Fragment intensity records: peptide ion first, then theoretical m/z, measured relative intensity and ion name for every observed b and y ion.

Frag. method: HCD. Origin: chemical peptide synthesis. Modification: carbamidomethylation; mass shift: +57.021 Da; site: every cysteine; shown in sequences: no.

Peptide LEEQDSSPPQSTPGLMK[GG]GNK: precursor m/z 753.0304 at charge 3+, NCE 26
243.134 25 b2
261.156 2 y2
318.177 7 y3
372.177 9 b3
479.761 56 y8^2
500.235 6 b4
530.284 4 y9^2
560.315 3 y4
573.800 3 y10^2
615.262 6 b5
686.356 6 y12^2
691.356 6 y5
702.294 4 b6
734.882 93 y13^2
778.398 12 y14^2
789.326 16 b7
804.440 3 y6
821.914 6 y15^2
861.461 9 y7
879.428 12 y16^2
886.379 3 b8
943.457 6 y17^2
958.514 100 y8
983.432 3 b9
998.968 4 b18^2
1007.979 14 y18^2
1059.562 12 y9
1072.500 2 y19^2
1146.594 14 y10
1299.570 4 b12
1371.705 7 y12
1468.758 4 y13

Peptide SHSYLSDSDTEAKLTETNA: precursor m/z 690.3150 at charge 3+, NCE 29
204.098 89 y2
225.098 7 b2
305.146 32 y3
395.672 10 b7^2
434.188 13 y4
439.188 15 b8^2
475.194 15 b4
496.701 57 b9^2
535.236 11 y5
547.225 53 b10^2
588.278 41 b5
648.320 9 y6
675.310 43 b6
767.855 53 b14^2
776.415 14 y7
790.337 65 b7
818.378 87 b15^2
847.452 70 y8
877.369 34 b8
882.900 99 b16^2
933.424 42 b17^2
976.495 16 y9
991.453 88 y18^2
992.396 100 b9
1093.443 38 b10
1222.486 44 b11
1293.523 59 b12

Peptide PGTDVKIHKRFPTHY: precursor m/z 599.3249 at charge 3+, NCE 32
155.081 27 b2
182.081 77 y1
256.129 18 b3
319.140 27 y2
371.156 27 b4
470.225 5 b5
474.756 9 y7^2
543.286 18 y8^2
598.320 5 b6
640.367 5 b11^2
663.875 23 y10^2
713.409 36 y11^2
739.417 14 b13^2
770.923 18 y12^2
807.947 18 b14^2
820.410 14 y6
821.447 32 y13^2
849.957 100 y14^2
948.505 23 y7
1085.564 14 y8
1198.648 5 y9

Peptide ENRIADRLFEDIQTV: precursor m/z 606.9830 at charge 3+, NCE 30
118.086 12 y1
219.134 31 y2
347.193 1 y3
400.194 1 b3
428.225 2 b7^2
558.301 2 b9^2
622.823 4 b10^2
680.336 100 b11^2
699.342 5 b6
736.878 52 b12^2
800.908 86 b13^2
851.431 15 b14^2

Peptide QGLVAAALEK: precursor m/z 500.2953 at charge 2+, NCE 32
147.113 15 y1
186.087 14 b2
276.155 19 y2
299.171 22 b3
351.213 2 y7^2
389.239 16 y3
460.277 17 y4
531.314 40 y5
602.351 100 y6
701.419 39 y7
814.503 12 y8
853.478 1 b9
871.525 10 y9

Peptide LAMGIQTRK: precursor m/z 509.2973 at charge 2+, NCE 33
147.113 13 y1
185.128 45 b2
303.214 3 y2
316.169 1 b3
323.206 4 y5^2
351.716 14 y6^2
373.190 7 b4
417.237 58 y7^2
452.755 35 y8^2
532.320 41 y4
645.404 17 y5
702.426 100 y6
833.466 82 y7
871.482 2 b8
904.503 36 y8

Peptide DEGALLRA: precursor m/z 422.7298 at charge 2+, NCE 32
245.077 23 b2
246.156 6 y2
302.098 16 b3
359.240 25 y3
373.135 3 b4
472.324 33 y4
543.361 14 y5
600.383 100 y6
729.425 1 y7

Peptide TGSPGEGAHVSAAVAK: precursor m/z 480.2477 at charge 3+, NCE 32
147.113 22 y1
159.076 59 b2
218.150 28 y2
246.108 18 b3
317.218 6 y3
388.255 4 y4
391.730 10 y8^2
427.248 2 y9^2
455.759 13 y10^2
459.293 5 y5
520.280 11 y11^2
546.325 34 y6
548.791 55 y12^2
597.317 100 y13^2
640.833 13 y14^2
645.393 20 y7
669.344 7 y15^2
782.452 12 y8
853.489 3 y9
910.510 8 y10
1039.553 2 y11
1096.575 5 y12

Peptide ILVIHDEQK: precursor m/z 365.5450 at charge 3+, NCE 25
147.113 15 y1
227.175 17 b2
275.171 13 y2
326.244 3 b3
328.654 84 y5^2
385.196 78 y6^2
404.214 10 y3
434.730 76 y7^2
491.272 98 y8^2
519.241 33 y4
656.300 100 y5
769.384 65 y6
868.452 7 y7

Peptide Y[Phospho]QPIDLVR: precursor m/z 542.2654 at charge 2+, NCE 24
175.119 2 y1
274.187 1 y2
356.721 9 y6^2
372.096 31 b2
387.271 2 y3
502.298 8 y4
712.435 100 y6

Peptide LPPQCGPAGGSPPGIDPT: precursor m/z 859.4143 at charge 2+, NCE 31
120.066 4 y1
211.144 4 b2
217.118 100 y2
332.145 30 y3
596.286 3 b5
599.304 10 y6
653.308 6 b6
696.356 64 y7
783.388 3 y8
821.397 9 b8
878.419 7 b9
935.440 8 b10
1022.472 46 b11
1119.525 3 b12
1273.599 9 b14
1386.683 15 b15
1501.710 14 b16

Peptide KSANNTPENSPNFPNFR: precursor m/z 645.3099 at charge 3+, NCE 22
175.119 4 y1
267.145 11 y4^2
322.187 3 y2
340.679 2 y5^2
357.182 5 b7^2
401.214 4 b4
421.704 5 b8^2
436.230 4 y3
446.227 91 y7^2
478.725 8 b9^2
489.743 16 y8^2
515.257 8 b5
522.241 50 b10^2
533.283 67 y4
546.765 4 y9^2
616.305 47 b6
627.789 5 b12^2
659.812 16 y11^2
680.352 19 y5
701.323 11 b13^2
710.336 6 y12^2
794.394 20 y6
842.400 20 b8
891.447 100 y7
956.443 15 b9
978.479 15 y8
1043.475 34 b10
1092.522 11 y9